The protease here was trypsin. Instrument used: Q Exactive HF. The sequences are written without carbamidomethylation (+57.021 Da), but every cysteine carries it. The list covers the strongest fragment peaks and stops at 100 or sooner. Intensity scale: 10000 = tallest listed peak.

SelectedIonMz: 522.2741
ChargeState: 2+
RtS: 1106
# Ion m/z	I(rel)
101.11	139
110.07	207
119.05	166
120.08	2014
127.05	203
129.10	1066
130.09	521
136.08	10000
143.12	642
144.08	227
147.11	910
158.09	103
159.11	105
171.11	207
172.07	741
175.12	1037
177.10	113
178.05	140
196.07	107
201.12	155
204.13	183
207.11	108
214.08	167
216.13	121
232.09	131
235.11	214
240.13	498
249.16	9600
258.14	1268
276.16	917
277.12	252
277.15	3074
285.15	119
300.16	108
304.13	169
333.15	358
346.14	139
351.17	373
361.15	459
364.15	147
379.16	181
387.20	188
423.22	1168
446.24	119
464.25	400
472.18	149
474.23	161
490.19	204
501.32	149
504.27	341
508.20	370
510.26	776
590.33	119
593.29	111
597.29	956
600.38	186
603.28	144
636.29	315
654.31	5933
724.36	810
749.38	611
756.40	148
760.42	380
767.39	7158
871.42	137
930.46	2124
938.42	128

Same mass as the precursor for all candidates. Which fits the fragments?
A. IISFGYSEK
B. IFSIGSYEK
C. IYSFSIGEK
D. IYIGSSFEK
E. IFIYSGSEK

D; IYIGSSFEK.

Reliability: firm, 99%
Assigned peaks:
K immonium: 101.11
F immonium: 120.08
y1-18: 129.10
y1-17: 130.09
Y immonium: 136.08
int. IG-28: 143.12
y1: 147.11
int. IG: 171.11
int. SF-28: 207.11
int. GSS-18: 214.08
int. GSS: 232.09
int. SF: 235.11
a2: 249.16
y2-18: 258.14
y2: 276.16
b2: 277.15
int. SFE-18: 346.14
int. SFE: 364.15
int. GSSF: 379.16
y3: 423.22
y4: 510.26
y5: 597.29
y6-18: 636.29
y6: 654.31
y7-18: 749.38
y7: 767.39
y8: 930.46
Another precursor seems to contribute: GNLCVNLVR, 2+, precursor 522.78. Ions: b2 172.07, y1 175.12, b3 285.15, y4 501.32, y5 600.38, y6 760.42